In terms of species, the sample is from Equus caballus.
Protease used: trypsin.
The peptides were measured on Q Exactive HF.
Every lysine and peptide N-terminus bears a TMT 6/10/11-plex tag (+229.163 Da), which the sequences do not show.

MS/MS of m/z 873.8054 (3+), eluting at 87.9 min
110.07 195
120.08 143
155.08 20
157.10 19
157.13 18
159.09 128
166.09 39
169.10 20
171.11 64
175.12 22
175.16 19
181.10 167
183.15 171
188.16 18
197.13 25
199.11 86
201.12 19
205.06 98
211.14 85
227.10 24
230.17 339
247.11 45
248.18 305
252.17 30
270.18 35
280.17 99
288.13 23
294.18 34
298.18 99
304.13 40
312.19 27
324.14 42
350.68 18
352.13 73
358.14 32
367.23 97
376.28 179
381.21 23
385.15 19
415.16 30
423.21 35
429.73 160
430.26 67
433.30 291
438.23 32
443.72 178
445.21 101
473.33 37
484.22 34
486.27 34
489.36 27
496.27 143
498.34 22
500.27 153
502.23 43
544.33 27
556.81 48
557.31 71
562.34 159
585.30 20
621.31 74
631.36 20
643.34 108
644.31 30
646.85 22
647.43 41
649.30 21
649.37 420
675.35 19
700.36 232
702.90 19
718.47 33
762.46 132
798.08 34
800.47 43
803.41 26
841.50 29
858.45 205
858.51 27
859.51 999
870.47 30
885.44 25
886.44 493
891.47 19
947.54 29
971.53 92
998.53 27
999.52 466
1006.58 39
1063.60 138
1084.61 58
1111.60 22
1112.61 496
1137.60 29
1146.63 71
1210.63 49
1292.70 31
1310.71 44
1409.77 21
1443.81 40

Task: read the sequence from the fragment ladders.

The precursor appears at m/z 873.8054 with charge 3+; its neutral mass is 2618.394 Da.

We read the y series from the C-terminus, starting from water plus a proton (19.018):
y1 376.28: +357.26 = K(+229.16)
y2 433.30: +57.02 = G
y3 562.34: +129.04 = E
y4 649.37: +87.03 = S
y5 762.46: +113.09 = L/I
y6 859.51: +97.05 = P
y7 1006.58: +147.07 = F
y8 1063.60: +57.02 = G
y9 1210.63: +147.03 = M(+15.99)
Step from the last y ion to MH+: 1408.77 = an open gap

b series, N-terminal residue first, counted from a proton (1.007):
b1 367.23: +366.22 = H with the terminal +229.16
b2 496.27: +129.04 = E
b3 643.34: +147.07 = F
b4 700.36: +57.02 = G
b5 886.44: +186.08 = W
b6 999.52: +113.08 = L/I
b7 1112.61: +113.09 = L/I
b9 1310.71: +198.10 = tentatively P + T, order unknown
b10 1409.77: +99.06 = V

From these steps alone: HEFGWLL<gap 198.10>VM[Oxidation]GFPLSEGK. Mass does not tell L from I, so L stands for either.

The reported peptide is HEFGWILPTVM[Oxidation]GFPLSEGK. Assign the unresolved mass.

198.10 = PT (calculated 198.100)
Its calculated mass is 2618.397 Da, and the precursor gives 2618.394.

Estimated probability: 0.99
Interpreted peaks:
ion	m/z
y1	376.28
y2	433.30
y3	562.34
y4	649.37
y5	762.46
y6	859.51
y6 2+	430.26
y7	1006.58
y8	1063.60
y9	1210.63
b1	367.23
b2	496.27
b3	643.34
b4	700.36
b4 2+	350.68
b5	886.44
b5 2+	443.72
b6	999.52
b6 2+	500.27
b7	1112.61
b7 2+	556.81
b9	1310.71
b10	1409.77
y3-H2O	544.33
y4-H2O	631.36
y6-H2O	841.50
y9-CH4SO	1146.63
y12-CH4SO	1443.81
b9-H2O	1292.70
b9-H2O 2+	646.85
a5	858.45
a6	971.53
a7	1084.61
internal PT-CO	171.11
internal PT-H2O	181.10
internal LP-CO	183.15
internal PT	199.11
internal TV	201.12
internal M[Oxidation]G	205.06
internal LP	211.14
internal VM[Oxidation]	247.11
internal PTV-H2O	280.17
internal LPT-H2O	294.18
internal PTV	298.18
internal VM[Oxidation]G	304.13
internal LPT	312.19
internal M[Oxidation]GF	352.13
internal PTVM[Oxidation]	445.21
internal PTVM[Oxidation]G	502.23
internal PTVM[Oxidation]GF	649.30
imm. H	110.07
imm. F	120.08
imm. W	159.09
tag ion	230.17